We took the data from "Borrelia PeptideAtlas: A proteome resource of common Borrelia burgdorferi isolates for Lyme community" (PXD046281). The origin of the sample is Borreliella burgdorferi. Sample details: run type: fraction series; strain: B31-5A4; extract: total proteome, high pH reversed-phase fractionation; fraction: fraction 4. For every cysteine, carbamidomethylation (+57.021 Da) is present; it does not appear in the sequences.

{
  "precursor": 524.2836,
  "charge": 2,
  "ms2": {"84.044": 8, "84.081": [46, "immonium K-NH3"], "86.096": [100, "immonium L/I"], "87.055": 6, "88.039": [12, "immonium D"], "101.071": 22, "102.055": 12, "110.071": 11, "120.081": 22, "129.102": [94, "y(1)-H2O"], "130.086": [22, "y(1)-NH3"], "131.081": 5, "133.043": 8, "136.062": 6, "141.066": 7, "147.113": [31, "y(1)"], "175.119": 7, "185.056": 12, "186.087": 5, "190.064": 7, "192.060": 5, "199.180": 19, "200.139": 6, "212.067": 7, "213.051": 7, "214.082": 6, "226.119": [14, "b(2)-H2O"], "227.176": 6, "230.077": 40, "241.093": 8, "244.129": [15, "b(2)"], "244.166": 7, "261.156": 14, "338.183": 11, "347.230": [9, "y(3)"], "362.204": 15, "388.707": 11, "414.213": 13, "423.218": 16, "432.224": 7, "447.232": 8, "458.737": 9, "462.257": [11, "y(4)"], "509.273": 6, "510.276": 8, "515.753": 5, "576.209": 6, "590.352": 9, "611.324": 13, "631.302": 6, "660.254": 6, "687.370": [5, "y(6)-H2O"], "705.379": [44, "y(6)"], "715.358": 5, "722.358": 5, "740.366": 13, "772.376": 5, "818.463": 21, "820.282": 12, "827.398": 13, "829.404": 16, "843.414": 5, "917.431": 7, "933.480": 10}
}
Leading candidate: KDVKN(deam)N(deam)SLK
Posterior probability: 0.90
PTMs: deamidation on N5 and deamidation on N6; Chemical formula: C44H78N12O17; Theoretical neutral mass: 1046.5608 Da; Mass error: -7.8 ppm; Precursor neutral mass: 1046.553 Da; Residues whose order the peaks leave open: K1-D2, K4-N5, S7-L8